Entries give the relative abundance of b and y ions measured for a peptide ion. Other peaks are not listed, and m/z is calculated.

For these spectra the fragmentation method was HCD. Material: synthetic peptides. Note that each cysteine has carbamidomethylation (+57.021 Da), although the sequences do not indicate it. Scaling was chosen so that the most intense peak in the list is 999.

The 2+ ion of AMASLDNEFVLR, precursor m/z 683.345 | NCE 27
175.1190 160 y1
203.0849 719 b2
274.1220 270 b3
288.2030 200 y2
361.1540 140 b4
387.2714 130 y3
474.2381 30 b5
503.2718 90 y8 2+
534.3398 230 y4
546.7878 60 y9 2+
582.3064 130 y10 2+
589.2650 20 b6
647.8267 40 y11 2+
663.3824 120 y5
777.4254 340 y6
832.3505 20 b8
892.4523 999 y7
1005.5364 490 y8
1092.5684 869 y9
1163.6055 869 y10

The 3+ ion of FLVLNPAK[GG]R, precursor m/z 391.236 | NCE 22
175.1190 110 y1
261.1598 579 b2
293.1770 819 y4 2+
350.1985 230 y5 2+
360.2282 290 b3
406.7405 160 y6 2+
417.2568 559 y2
456.2747 300 y7 2+
473.3122 80 b4
488.2939 200 y3
512.8167 100 y8 2+
585.3467 999 y4
587.3552 350 b5
684.4079 20 b6
699.3896 549 y5
755.4450 20 b7
812.4737 100 y6

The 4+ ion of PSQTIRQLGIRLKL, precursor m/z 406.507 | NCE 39
132.1019 330 y1
185.0921 180 b2
187.1441 360 y3 2+
260.1969 230 y2
313.1506 30 b3
342.1954 40 b6 2+
350.2474 20 y6 2+
366.2486 30 y9 3+
373.2809 40 y3
406.2247 50 b7 2+
414.1983 40 b4
455.2771 30 b12 3+
529.3820 120 y4
548.8693 230 y9 2+
605.4113 210 y10 2+
655.9352 999 y11 2+
699.4875 549 y6
719.9645 110 y12 2+
812.5717 180 y7
940.6302 130 y8

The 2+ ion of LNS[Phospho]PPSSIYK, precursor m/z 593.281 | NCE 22
147.1128 110 y1
228.1343 509 b2
310.1761 170 y2
395.1326 539 b3
396.2185 80 y7 2+
423.2602 30 y3
479.7177 20 y8 2+
510.2922 50 y4
536.7392 200 y9 2+
597.3243 60 y5
676.2702 20 b6
694.3770 190 y6
791.4298 999 y7
876.3863 20 b8
958.4282 440 y8
1039.4496 20 b9
1072.4711 100 y9

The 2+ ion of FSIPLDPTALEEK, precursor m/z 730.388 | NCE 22
235.1077 70 b2
348.1918 50 b3
556.7953 999 y10 2+
613.3373 170 y11 2+
673.3555 20 b6
787.4196 80 y7
902.4465 40 y8
1015.5306 20 y9
1112.5834 450 y10

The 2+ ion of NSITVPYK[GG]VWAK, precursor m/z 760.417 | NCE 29
147.1128 10 y1
202.0822 150 b2
218.1499 20 y2
315.1663 160 b3
404.2292 40 y3
416.2140 130 b4
503.2794 150 y7 2+
515.2824 20 b5
552.8137 20 y8 2+
603.3375 20 y9 2+
659.8795 10 y10 2+
745.4355 40 y5
908.4988 30 y6
1005.5516 999 y7
1104.6200 150 y8
1205.6677 270 y9
1318.7518 30 y10

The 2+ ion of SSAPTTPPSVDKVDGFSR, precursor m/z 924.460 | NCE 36
175.1190 150 y1
343.1612 70 b4
466.2408 999 y4
555.2829 60 y10 2+
581.2678 100 y5
603.8093 330 y11 2+
652.3357 739 y12 2+
680.3362 130 y6
702.8595 60 y13 2+
808.4312 470 y7
923.4581 140 y8
925.4625 200 b10
1022.5266 80 y9
1109.5586 130 y10
1206.6113 430 y11
1303.6641 799 y12
1404.7118 60 y13
1505.7594 70 y14

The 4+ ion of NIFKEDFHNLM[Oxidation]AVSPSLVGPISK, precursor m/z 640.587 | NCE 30
147.1128 60 y1
228.1343 230 b2
234.1448 190 y2
375.2027 70 b3
420.2120 30 b10 3+
444.2816 190 y4
449.2738 360 y9 2+
469.2238 60 b11 3+
492.7899 60 y10 2+
501.3031 999 y5
554.9363 170 b14 3+
573.2723 90 b9 2+
600.3715 769 y6
629.8144 150 b10 2+
632.3402 70 b5
703.3321 300 b11 2+
713.4556 310 y7
738.8506 569 b12 2+
747.3672 90 b6
788.3848 260 b13 2+
800.4876 240 y8
831.9009 360 b14 2+
894.4356 30 b7
897.5404 330 y9
923.9432 160 b16 2+
980.4853 50 b17 2+
984.5724 170 y10

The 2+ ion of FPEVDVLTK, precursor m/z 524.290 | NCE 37
147.1128 420 y1
245.1284 160 b2
248.1605 659 y2
361.2445 330 y3
374.1711 80 b3
402.2291 20 y7 2+
450.7555 999 y8 2+
460.3130 220 y4
473.2395 30 b4
575.3399 270 y5
588.2664 80 b5
674.4083 559 y6
687.3348 50 b6
800.4189 10 b7
803.4509 559 y7
900.5037 190 y8

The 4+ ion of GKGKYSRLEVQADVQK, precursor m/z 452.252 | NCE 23
147.1128 103 y1
186.1237 69 b2
275.1714 69 y2
280.6556 69 y5 2+
340.5259 69 b9 3+
344.6848 34 y6 2+
373.5487 138 b10 3+
374.2398 172 y3
416.2349 689 b11 3+
424.9017 69 y11 3+
439.9140 34 b12 3+
478.2563 103 b13 3+
489.2667 448 y4
510.2853 276 b9 2+
511.2791 34 b14 3+
540.9617 138 y14 3+
559.8195 792 b10 2+
560.3038 999 y5
623.8488 413 b11 2+
659.3673 69 b12 2+
688.3624 69 y6
716.8808 172 b13 2+
766.4150 34 b14 2+

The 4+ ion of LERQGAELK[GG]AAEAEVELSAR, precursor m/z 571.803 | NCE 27
175.1190 60 y1
223.6397 40 y4 2+
243.1339 50 b2
246.1561 90 y2
288.1610 20 y5 2+
328.1797 20 b6 2+
333.1881 490 y3
337.6952 150 y6 2+
392.7010 60 b7 2+
399.2350 40 b3
437.7351 10 y8 2+
446.2722 729 y4
449.2431 40 b8 2+
470.9160 30 b12 3+
494.5951 70 b13 3+
527.2936 30 b4
537.6093 50 b14 3+
570.3120 100 b9 2+
575.3148 999 y5
584.3151 40 b5
605.8306 70 b10 2+
641.3491 100 b11 2+
655.3522 100 b6
674.3832 430 y6
680.3516 70 b18 3+
681.3590 20 y18 3+
694.3624 80 y12 2+
705.8704 230 b12 2+
724.3732 10 y19 3+
741.3890 340 b13 2+
750.9045 40 y13 2+
784.3948 200 b7
803.4258 110 y7
805.9103 779 b14 2+
815.4258 10 y14 2+
855.4445 180 b15 2+
874.4629 40 y8
897.4789 170 b8
919.9658 130 b16 2+
1003.5055 10 y9
1074.5426 10 y10
1139.6167 40 b9
1145.5797 10 y11
1210.6538 30 b10
1281.6909 10 b11

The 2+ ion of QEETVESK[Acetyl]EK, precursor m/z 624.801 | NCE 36
147.1128 170 y1
258.1085 130 b2
276.1554 230 y2
446.2609 310 y3
533.2930 739 y4
662.3356 999 y5
761.4039 480 y6
862.4517 400 y7
991.4943 350 y8
1120.5369 90 y9

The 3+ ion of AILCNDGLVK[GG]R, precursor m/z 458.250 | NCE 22
175.1190 40 y1
185.1284 200 b2
258.6663 40 y3 2+
298.2125 20 b3
315.2083 10 y4 2+
343.7190 10 y5 2+
417.2568 120 y2
458.2540 130 y7 2+
516.3253 200 y3
538.2693 280 y8 2+
594.8113 999 y9 2+
629.4093 30 y4
651.3533 30 y10 2+
686.4308 70 y5
744.3345 50 b7
801.4577 40 y6
857.4186 20 b8
915.5007 120 y7